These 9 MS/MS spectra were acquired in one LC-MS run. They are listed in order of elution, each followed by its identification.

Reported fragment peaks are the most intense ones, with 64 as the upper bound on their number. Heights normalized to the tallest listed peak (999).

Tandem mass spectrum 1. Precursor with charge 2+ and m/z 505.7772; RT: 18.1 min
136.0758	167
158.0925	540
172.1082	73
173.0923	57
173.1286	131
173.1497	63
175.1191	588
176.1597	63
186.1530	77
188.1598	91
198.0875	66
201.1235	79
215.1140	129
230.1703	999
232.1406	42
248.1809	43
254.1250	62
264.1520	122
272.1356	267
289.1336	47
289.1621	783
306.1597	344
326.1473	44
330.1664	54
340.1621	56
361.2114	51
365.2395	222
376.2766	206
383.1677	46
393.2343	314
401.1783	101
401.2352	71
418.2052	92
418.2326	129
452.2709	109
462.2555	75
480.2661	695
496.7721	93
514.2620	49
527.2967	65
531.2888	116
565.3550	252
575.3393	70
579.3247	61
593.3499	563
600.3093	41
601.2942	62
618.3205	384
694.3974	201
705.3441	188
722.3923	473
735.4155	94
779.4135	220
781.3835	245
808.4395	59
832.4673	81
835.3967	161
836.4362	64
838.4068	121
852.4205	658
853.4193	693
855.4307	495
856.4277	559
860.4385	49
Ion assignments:
175.1191  y1
232.1406  y2
289.1621  y3
418.2052  y4
531.2888  y5
618.3205  y6
393.2343  b1
480.2661  b2
593.3499  b3
722.3923  b4
779.4135  b5
836.4362  b6
158.0925  y1-NH3
215.1140  y2-NH3
272.1356  y3-NH3
401.1783  y4-NH3
514.2620  y5-NH3
600.3093  y6-H2O
601.2942  y6-NH3
462.2555  b2-H2O
575.3393  b3-H2O
365.2395  a1
452.2709  a2
565.3550  a3
694.3974  a4
808.4395  a6
496.7721  p-H2O^2+
173.1286  internal-SL-CO
201.1235  internal-SL
330.1664  internal-SLE
136.0758  imm Y
230.1703  cleaved tag
Top candidate: (tmt)-YSLEGGR [99%]
Cleavages seen: 6 of 6 | Taxon: Rattus norvegicus

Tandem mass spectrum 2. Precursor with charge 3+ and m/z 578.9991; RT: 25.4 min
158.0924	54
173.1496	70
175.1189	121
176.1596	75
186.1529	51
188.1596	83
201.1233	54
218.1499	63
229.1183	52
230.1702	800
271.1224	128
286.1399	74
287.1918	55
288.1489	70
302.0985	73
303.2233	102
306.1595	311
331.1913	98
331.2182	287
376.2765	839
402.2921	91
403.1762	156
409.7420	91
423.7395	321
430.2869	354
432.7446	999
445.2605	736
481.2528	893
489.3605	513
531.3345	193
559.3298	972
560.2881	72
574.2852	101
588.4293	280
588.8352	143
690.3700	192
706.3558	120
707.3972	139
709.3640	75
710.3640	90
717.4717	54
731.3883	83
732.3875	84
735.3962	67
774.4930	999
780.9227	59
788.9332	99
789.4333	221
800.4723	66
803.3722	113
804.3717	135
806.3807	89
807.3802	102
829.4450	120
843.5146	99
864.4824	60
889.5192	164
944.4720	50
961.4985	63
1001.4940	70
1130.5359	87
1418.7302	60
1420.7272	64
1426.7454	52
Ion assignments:
376.2765  y1
489.3605  y2
588.4293  y3
717.4717  y4
774.4930  y5
889.5192  y6
445.2605  y6^2+
588.8352  y8^2+
331.2182  b1
430.2869  b2
559.3298  b3
690.3700  b4
423.7395  b5^2+
961.4985  b6
481.2528  b6^2+
574.2852  b8^2+
829.4450  b5-NH3
944.4720  b6-NH3
1001.4940  b7-NH3
1130.5359  b8-NH3
303.2233  a1
402.2921  a2
531.3345  a3
201.1233  internal-VE-CO
229.1183  internal-VE
286.1399  internal-GEV
288.1489  internal-MR
302.0985  internal-DGE
403.1762  internal-MRD
230.1702  cleaved tag
Top candidate: (tmt)-TVEMRDGEVIK(tmt) [99%]
Cleavages seen: 10 of 10 | Taxon: Rattus norvegicus

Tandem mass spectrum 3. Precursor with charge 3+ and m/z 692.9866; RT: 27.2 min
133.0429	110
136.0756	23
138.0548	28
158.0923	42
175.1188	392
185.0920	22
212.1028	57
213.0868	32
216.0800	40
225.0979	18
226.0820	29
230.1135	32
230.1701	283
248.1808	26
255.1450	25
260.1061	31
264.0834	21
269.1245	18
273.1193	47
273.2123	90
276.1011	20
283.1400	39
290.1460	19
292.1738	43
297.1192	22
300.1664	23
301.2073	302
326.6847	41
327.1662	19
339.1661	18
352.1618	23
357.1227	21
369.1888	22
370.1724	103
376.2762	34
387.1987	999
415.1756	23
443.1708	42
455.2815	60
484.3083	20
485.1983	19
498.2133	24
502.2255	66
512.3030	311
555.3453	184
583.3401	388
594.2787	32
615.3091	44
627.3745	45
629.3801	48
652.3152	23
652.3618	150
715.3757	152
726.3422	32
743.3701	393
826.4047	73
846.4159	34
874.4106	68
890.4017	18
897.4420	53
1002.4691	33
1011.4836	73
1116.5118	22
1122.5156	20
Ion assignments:
175.1188  y1
290.1460  y2
387.1987  y3
502.2255  y4
615.3091  y5
890.4017  y7
301.2073  b1
455.2815  b3
512.3030  b4
583.3401  b5
743.3701  b6
874.4106  b7
1002.4691  b8
1116.5118  b9
158.0923  y1-NH3
273.1193  y2-NH3
369.1888  y3-H2O
370.1724  y3-NH3
485.1983  y4-NH3
726.3422  y6-NH3
826.4047  y7-CH4SO
897.4420  y8-CH4SO
1011.4836  y9-CH4SO
273.2123  a1
484.3083  a4
555.3453  a5
715.3757  a6
846.4159  a7
185.0920  internal-DP-CO
212.1028  internal-PGG
213.0868  internal-DP
260.1061  internal-MQ
276.1011  internal-M(ox)Q
283.1400  internal-PGGA
443.1708  internal-PGGAC(cam)
133.0429  imm C(cam)
230.1701  cleaved tag
Top candidate: (tmt)-APGGAC(cam)MQNAM(ox)QLDPDR [98%]
Cleavages seen: 14 of 16 | Taxon: Rattus norvegicus

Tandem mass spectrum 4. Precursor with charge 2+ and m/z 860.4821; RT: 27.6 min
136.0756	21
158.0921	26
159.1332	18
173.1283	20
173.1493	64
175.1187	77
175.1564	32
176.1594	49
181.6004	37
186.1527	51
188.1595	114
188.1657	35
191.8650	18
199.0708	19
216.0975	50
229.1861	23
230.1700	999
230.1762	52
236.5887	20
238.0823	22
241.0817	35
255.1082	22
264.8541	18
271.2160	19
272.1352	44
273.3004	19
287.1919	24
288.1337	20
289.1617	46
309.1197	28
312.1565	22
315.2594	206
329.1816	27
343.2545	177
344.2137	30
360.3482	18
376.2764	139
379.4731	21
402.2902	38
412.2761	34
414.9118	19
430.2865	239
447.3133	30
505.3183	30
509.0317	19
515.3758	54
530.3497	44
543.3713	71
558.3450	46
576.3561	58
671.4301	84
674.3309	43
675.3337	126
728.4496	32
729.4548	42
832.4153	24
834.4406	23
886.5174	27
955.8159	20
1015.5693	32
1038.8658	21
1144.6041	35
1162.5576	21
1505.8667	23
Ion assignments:
376.2764  y1
505.3183  y2
576.3561  y3
834.4406  y5
343.2545  b1
430.2865  b2
543.3713  b3
671.4301  b4
886.5174  b6
1015.5693  b7
1144.6041  b8
558.3450  y3-H2O
412.2761  b2-H2O
315.2594  a1
402.2902  a2
515.3758  a3
329.1816  internal-SLQ
230.1700  cleaved tag
Top candidate: (tmt)-ISLQSQEEAEK(tmt) [99%]
Cleavages seen: 9 of 10

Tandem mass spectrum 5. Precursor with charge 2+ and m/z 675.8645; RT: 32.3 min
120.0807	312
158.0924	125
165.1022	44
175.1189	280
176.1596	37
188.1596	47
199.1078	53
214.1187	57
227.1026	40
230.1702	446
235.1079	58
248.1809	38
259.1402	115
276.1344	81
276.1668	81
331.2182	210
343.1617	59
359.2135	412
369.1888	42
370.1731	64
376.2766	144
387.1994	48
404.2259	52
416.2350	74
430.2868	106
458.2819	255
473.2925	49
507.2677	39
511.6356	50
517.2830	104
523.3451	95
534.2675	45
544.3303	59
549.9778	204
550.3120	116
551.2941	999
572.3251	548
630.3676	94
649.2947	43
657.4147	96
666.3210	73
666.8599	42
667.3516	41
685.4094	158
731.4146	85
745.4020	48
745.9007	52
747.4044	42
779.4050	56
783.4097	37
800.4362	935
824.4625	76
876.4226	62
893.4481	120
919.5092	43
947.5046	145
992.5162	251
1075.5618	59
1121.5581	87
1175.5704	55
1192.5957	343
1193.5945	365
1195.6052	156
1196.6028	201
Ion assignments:
175.1189  y1
276.1668  y2
404.2259  y3
551.2941  y4
666.3210  y5
779.4050  y6
893.4481  y7
992.5162  y8
359.2135  b1
458.2819  b2
572.3251  b3
685.4094  b4
800.4362  b5
947.5046  b6
1075.5618  b7
158.0924  y1-NH3
259.1402  y2-NH3
387.1994  y3-NH3
534.2675  y4-NH3
649.2947  y5-NH3
876.4226  y7-NH3
783.4097  b5-NH3
331.2182  a1
430.2868  a2
544.3303  a3
657.4147  a4
919.5092  a6
666.8599  p-H2O^2+
667.3516  p-NH3^2+
214.1187  internal-VN
276.1344  internal-FQ
343.1617  internal-NID
120.0807  imm F
230.1702  cleaved tag
Top candidate: (tmt)-EVNIDFQTR [99%]
Cleavages seen: 8 of 8 | Taxon: Rattus norvegicus

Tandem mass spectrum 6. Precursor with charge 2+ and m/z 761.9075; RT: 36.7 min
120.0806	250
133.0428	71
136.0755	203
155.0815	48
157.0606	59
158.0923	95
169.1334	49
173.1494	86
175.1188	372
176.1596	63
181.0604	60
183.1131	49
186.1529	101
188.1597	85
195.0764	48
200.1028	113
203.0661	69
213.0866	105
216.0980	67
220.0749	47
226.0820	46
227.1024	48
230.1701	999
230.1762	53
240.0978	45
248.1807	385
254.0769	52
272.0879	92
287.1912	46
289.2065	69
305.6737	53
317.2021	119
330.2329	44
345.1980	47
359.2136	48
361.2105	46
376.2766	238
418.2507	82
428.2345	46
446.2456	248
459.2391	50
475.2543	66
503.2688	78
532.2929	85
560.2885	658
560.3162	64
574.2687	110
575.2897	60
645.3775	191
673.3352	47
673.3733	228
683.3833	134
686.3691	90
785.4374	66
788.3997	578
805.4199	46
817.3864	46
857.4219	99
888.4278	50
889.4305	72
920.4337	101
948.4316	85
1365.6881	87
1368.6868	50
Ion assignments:
175.1188  y1
459.2391  b2
574.2687  b3
673.3352  b4
817.3864  b6
888.4278  b7
158.0923  y1-NH3
345.1980  y6-NH3^2+
120.0806  imm F
230.1701  cleaved tag
Top candidate: (tmt)-NDDVSGAFVTLR [90%]
Cleavages seen: 6 of 11 | Taxon: Rattus norvegicus

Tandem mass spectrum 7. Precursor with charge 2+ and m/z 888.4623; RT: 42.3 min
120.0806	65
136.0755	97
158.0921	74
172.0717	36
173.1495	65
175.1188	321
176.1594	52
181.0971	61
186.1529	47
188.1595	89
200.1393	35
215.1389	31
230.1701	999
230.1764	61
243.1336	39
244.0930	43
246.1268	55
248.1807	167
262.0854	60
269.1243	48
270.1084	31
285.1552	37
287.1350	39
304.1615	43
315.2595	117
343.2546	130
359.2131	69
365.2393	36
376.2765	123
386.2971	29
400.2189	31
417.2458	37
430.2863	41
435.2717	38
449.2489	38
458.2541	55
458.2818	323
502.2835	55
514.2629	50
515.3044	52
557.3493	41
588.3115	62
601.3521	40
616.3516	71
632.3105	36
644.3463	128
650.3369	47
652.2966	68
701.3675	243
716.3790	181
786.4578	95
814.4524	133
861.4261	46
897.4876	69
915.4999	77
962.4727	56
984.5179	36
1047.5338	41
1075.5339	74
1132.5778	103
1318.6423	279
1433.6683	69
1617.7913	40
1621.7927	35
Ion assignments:
175.1188  y1
304.1615  y2
417.2458  y3
588.3115  y5
861.4261  y7
962.4727  y8
1132.5778  y10
1318.6423  y12
1433.6683  y13
343.2546  b1
458.2818  b2
515.3044  b3
644.3463  b4
701.3675  b5
814.4524  b6
915.4999  b7
1075.5339  b8
158.0921  y1-NH3
287.1350  y2-NH3
400.2189  y3-NH3
514.2629  y4-NH3
897.4876  b7-H2O
315.2595  a1
430.2863  a2
616.3516  a4
786.4578  a6
1047.5338  a8
172.0717  internal-GN
215.1389  internal-IT
243.1336  internal-LE
244.0930  internal-GEG
262.0854  internal-TC(cam)
285.1552  internal-IGN
230.1701  cleaved tag
Top candidate: (tmt)-LDGEGITC(cam)IGNLER [99%]
Cleavages seen: 12 of 13 | Taxon: Rattus norvegicus

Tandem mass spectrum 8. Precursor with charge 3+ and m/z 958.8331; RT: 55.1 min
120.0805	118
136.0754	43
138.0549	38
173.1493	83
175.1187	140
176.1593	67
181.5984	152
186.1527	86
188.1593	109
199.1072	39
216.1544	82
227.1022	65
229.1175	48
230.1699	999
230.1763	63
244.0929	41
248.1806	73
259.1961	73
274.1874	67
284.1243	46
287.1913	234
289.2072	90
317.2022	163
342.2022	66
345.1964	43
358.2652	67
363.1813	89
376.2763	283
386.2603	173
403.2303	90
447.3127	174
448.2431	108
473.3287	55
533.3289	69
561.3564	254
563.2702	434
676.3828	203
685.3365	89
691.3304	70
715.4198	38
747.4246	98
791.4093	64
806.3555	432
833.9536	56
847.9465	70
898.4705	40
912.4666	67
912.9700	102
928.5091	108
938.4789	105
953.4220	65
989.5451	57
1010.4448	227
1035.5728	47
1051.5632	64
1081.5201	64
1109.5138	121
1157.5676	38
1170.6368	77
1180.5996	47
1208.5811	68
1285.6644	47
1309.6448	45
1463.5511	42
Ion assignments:
376.2763  y1
447.3127  y2
561.3564  y3
676.3828  y4
791.4093  y5
938.4789  y6
1051.5632  y7
1180.5996  y8
1309.6448  y9
833.9536  y10^2+
317.2022  b1
448.2431  b2
563.2702  b3
691.3304  b4
806.3555  b5
953.4220  b6
1010.4448  b7
1109.5138  b8
1208.5811  b9
847.9465  b11^2+
912.4666  b12^2+
1157.5676  b16^2+
358.2652  y1-H2O
289.2072  a1
1081.5201  a8
244.0929  internal-DQ
715.4198  internal-VK(tmt)EE
120.0805  imm F
230.1699  cleaved tag
912.9700  b12^2+ iso1
Top candidate: (tmt)-SMDQDFGVVK(tmt)EEIFDDNAK(tmt) [99%]
Cleavages seen: 18 of 18 | Taxon: Rattus norvegicus

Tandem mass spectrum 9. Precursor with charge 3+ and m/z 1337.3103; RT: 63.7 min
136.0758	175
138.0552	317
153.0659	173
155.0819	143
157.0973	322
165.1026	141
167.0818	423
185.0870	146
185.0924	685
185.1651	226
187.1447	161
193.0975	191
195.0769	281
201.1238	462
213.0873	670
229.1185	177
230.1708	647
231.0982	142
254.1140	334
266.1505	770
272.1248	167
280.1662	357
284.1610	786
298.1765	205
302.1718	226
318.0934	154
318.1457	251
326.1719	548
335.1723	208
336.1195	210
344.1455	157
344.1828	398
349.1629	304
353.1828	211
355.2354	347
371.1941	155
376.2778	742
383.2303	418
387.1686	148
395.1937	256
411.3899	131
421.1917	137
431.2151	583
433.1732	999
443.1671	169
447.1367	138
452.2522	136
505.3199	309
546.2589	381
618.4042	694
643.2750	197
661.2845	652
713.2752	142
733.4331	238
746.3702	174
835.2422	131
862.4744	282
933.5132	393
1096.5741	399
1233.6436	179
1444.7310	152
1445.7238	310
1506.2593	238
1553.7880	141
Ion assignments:
376.2778  y1
505.3199  y2
618.4042  y3
733.4331  y4
862.4744  y5
933.5132  y6
1096.5741  y7
1233.6436  y8
1444.7310  y10
231.0982  b2
344.1828  b3
431.2151  b4
213.0873  b2-H2O
326.1719  b3-H2O
254.1140  internal-SPS-H2O
266.1505  internal-PSV-H2O
272.1248  internal-SPS
280.1662  internal-LSP-H2O
284.1610  internal-PSV
298.1765  internal-LSP
302.1718  internal-TLS
318.0934  internal-SDD
318.1457  internal-PGY
336.1195  internal-GYD
344.1455  internal-DLD
349.1629  internal-PNH
371.1941  internal-SPSV
383.2303  internal-PSVV
421.1917  internal-LFC(cam)
433.1732  internal-PGYD
447.1367  internal-SDDE
546.2589  internal-PGYDL
661.2845  internal-PGYDLD
136.0758  imm Y
230.1708  cleaved tag
Top candidate: (ac)-STLSPSVVISDDEPGYDLDLFC(cam)IPNHYAEDLEK(tmt) [90%]
Cleavages seen: 12 of 32 | Taxon: Rattus norvegicus

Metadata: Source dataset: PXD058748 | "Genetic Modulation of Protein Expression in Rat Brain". Biological source: Rattus norvegicus. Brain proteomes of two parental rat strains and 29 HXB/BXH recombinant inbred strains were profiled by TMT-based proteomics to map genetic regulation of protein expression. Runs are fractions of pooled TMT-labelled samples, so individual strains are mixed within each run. Experimental condition: material: whole brain. Proteins were cut into peptides with trypsin. Precursors were fragmented using HCD; instrument: Orbitrap Fusion.